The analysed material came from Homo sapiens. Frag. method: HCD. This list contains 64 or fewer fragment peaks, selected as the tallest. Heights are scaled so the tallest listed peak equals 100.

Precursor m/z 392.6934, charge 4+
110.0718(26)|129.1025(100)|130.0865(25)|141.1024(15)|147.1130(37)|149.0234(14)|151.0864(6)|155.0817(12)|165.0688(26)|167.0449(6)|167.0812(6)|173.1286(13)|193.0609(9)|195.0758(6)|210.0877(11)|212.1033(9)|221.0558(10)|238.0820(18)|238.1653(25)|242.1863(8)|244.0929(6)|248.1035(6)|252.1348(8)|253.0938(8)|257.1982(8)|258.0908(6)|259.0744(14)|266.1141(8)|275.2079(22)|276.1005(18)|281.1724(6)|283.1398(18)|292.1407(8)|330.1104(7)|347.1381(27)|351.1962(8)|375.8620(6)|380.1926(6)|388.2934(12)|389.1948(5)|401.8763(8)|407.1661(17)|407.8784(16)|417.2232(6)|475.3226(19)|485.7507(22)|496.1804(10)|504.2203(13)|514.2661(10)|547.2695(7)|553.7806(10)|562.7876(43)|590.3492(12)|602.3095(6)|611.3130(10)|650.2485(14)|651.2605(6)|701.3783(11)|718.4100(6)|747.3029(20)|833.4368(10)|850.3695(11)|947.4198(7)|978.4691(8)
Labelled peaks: 147.1130 y1; 275.2079 y2; 388.2934 y3; 475.3226 y4; 238.1653 y4++; 590.3492 y5; 718.4100 y6; 833.4368 y7; 417.2232 y7++; 485.7507 y8++; 514.2661 y9++; 562.7876 y10++; 611.3130 y11++; 407.8784 y11+++; 276.1005 b2; 347.1381 b3; 129.1025 y1-H2O; 130.0865 y1-NH3; 257.1982 y2-H2O; 701.3783 y6-NH3; 351.1962 y6-NH3++; 553.7806 y10-H2O++; 602.3095 y11-H2O++; 212.1033 b2-CH4SO; 258.0908 b2-H2O; 259.0744 b2-NH3; 283.1398 b3-CH4SO; 330.1104 b3-NH3; 380.1926 b4-CH4SO; 248.1035 a2; 155.0817 internal PG; 242.1863 internal LK; 244.0929 internal DQ; 252.1348 internal PPG; 253.0938 internal HD; 292.1407 internal PGH; 389.1948 internal PPGH; 407.1661 internal PGHD; 496.1804 internal HDQD; 504.2203 internal PPGHD; 650.2485 internal PGHDQD; 110.0718 immonium H
Peptide call: M[+15.9949]QAPPGHDQDSLKK
Posterior probability: 99%
Other contenders: none in contention
PTMs: oxidation on M1
Molecular formula: C65H106N20O23S
Precursor mass error: -1.0 ppm
Share of listed intensity explained: 75%
Cleavages seen: 12 of 13
Protein's organism: Homo sapiens
Measured neutral mass: 1566.744 Da